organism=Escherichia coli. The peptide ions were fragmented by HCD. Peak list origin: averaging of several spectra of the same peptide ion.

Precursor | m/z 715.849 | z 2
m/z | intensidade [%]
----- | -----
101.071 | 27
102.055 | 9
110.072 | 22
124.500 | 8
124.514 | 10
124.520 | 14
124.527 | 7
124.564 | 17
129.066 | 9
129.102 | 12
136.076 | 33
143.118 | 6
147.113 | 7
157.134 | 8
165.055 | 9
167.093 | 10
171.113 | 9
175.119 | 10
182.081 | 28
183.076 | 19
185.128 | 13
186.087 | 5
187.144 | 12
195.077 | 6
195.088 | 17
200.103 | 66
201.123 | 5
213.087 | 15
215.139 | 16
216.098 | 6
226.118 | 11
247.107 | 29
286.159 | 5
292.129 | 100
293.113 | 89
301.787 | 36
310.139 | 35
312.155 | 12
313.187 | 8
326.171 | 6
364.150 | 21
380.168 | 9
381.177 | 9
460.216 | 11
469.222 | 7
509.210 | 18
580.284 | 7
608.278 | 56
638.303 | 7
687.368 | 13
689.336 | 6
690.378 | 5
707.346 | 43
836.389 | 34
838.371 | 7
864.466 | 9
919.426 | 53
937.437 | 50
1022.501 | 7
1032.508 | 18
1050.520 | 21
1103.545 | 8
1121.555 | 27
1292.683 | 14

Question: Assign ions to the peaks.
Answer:
101.071  imm Q
102.055  imm E
110.072  imm H
136.076  imm Y
157.134  int LA-CO
167.093  a2
182.081  y1
185.128  int LA
186.087  int GQ
187.144  int TL-CO
195.088  b2
200.103  int AQ
215.139  int TL
292.129  y2-H2O
293.113  y2-NH3
310.139  y2
313.187  int LAQ
364.150  y3-NH3
380.168  b4
381.177  y3
460.216  b9-H2O++
469.222  b9++
509.210  b5
580.284  a6
608.278  b6
689.336  b7-H2O
707.346  b7
836.389  b8
919.426  b9-H2O
937.437  b9
1032.508  b10-H2O
1050.520  b10
1103.545  b11-H2O
1121.555  b11

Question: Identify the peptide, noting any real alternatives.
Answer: GHGQEVVETLAQY
Certainty: secure

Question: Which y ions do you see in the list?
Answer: y1, y2 and y3.

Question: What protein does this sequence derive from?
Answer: Ornithine carbamoyltransferase subunit F (argF, P06960), residues 108 to 120.

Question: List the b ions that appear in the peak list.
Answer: b2, b4, b5, b6, b7, b8, b9, b10 and b11.

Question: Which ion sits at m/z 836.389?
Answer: The ion at m/z 836.389 is b8, corresponding to the first 8 residues (GHGQEVVE), charge 1+.